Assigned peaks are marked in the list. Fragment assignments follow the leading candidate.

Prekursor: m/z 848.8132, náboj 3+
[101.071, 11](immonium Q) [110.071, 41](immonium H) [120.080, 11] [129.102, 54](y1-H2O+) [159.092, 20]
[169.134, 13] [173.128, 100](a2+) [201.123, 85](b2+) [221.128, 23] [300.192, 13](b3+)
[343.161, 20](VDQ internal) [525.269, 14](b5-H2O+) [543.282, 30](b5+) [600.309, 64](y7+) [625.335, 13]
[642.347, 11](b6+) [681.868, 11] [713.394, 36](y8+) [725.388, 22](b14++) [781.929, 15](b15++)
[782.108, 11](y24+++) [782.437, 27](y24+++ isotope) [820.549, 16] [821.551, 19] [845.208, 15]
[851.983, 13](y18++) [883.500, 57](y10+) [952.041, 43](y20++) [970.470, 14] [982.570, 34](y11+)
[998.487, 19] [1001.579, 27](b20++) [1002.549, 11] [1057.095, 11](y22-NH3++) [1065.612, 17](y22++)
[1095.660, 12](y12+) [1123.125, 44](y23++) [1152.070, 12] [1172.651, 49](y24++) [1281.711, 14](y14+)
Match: TVVDQVSLKVGHGEIVGLLGPNGAGK - firm
Modified residues: none
Error: +4.2 ppm
Bonds covered: 13 of 25
Protein match: ABC transporter related (Amuc_0679, B2UPY1)
Measured neutral mass: 2543.418 Da

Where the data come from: Sample source (organism): Akkermansia muciniphila ATCC BAA-835. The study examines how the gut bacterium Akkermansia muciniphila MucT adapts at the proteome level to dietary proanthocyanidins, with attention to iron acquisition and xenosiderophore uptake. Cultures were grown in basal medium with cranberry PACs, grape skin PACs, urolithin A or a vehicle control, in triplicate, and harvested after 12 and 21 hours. Sample conditions: strain: MucT (ATCC BAA-835); material: cells; medium: basal medium; treatment: vehicle control; time: 21 h. Enzyme used for proteolysis: trypsin. Fragmentation: HCD; instrument: Orbitrap Exploris 480.